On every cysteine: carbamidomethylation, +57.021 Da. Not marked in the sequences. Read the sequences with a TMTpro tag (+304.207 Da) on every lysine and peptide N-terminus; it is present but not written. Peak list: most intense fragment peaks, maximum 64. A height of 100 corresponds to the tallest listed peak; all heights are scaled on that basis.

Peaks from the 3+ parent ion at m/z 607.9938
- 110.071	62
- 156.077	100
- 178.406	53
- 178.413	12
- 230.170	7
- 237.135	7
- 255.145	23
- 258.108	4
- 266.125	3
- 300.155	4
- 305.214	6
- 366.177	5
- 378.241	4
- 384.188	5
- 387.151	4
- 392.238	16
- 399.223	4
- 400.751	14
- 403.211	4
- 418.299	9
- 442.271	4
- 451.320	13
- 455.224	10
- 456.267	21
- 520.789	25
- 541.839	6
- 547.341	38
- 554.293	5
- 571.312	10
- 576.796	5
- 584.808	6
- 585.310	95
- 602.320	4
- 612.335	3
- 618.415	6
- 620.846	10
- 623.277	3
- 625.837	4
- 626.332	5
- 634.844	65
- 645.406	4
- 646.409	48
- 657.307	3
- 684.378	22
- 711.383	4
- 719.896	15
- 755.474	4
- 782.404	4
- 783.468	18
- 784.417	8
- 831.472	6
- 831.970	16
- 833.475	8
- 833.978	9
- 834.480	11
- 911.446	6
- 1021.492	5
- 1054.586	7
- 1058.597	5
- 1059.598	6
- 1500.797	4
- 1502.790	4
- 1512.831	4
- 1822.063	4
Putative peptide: IEVHQEEVVAEVH
Estimated probability: 0.99
Other contenders: none
PTMs: only the fixed ones
Explained intensity: 74%
Bond coverage: 12 of 12
Source protein: A-kinase anchor protein 12 (AKAP12, Q02952)
Taxon: Homo sapiens
Precursor neutral mass: 1820.960 Da
Cleavage: one end was not made by the enzyme
Labelled peaks: 156.077 (y1), 585.310 (b7^2), 634.844 (b8^2), 110.071 (immonium H), 646.409 (b3), 547.341 (b2), 520.789 (b6^2), 255.145 (y2), 684.378 (b9^2), 456.267 (b5^2), 783.468 (b4), 392.238 (b4^2), 719.896 (b10^2), 455.224 (y4), 418.299 (b1), 784.417 (b11^2), 237.135 (y2-H2O), 911.446 (y8), 618.415 (a3), 305.214 (cleaved tag), 554.293 (y5), 366.177 (y3-H2O), 1021.492 (y9-H2O), 576.796 (b7-NH3^2), 626.332 (b8-NH3^2), 384.188 (y3), 387.151 (int(QEE)), 782.404 (y7), 711.383 (b10-NH3^2), 300.155 (int(VAE)), 258.108 (int(QE)), 625.837 (b8-H2O^2), 755.474 (a4), 602.320 (precursor-NH3^3), 399.223 (int(EVVA)), 266.125 (int(HQ))

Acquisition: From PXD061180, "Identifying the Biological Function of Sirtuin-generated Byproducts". The sample was sourced from Homo sapiens. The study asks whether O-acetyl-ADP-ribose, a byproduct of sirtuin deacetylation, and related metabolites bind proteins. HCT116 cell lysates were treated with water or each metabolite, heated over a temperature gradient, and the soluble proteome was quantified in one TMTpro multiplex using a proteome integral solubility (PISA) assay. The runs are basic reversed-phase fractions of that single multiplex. Sample details: strain: HCT116; material: cell lysate; extract: soluble fraction after 48-58 °C heat gradient; multiplexed treatments: water control, O-acetyl-ADP-ribose, ADP-ribose, nicotinamide, NAD, AMP (1 mM each). Proteins were proteolysed with trypsin. Tandem mass spectra were obtained on Orbitrap Fusion Lumos by means of HCD fragmentation.